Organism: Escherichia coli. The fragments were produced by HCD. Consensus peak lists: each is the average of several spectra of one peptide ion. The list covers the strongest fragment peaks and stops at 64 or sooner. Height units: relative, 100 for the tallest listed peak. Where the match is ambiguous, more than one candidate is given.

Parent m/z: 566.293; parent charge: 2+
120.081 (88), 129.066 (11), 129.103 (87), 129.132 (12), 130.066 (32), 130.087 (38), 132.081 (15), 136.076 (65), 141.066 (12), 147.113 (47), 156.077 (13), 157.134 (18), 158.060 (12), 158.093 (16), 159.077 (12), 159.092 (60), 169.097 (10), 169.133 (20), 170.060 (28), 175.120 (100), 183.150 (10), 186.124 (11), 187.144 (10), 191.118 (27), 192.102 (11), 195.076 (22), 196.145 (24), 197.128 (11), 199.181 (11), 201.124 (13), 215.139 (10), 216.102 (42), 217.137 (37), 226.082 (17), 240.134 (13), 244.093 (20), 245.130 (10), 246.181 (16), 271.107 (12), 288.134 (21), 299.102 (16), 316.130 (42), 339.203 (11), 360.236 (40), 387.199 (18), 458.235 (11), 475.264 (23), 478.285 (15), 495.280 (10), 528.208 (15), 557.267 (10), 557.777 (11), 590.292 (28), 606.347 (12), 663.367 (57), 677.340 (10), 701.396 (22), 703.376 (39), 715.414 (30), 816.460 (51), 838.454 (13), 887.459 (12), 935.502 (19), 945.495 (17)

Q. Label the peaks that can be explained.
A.
ion	m/z
y1	175.120
y3	360.236
y4	475.264
y5	590.292
y6	703.376
y7	816.460
y8	945.495
b2	316.130
y1-NH3	158.093
y4-NH3	458.235
a2	288.134
precursor-NH3 2+	557.777
imm W	159.092

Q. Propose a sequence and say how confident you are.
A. WEILDDGKR (near certain, 99%)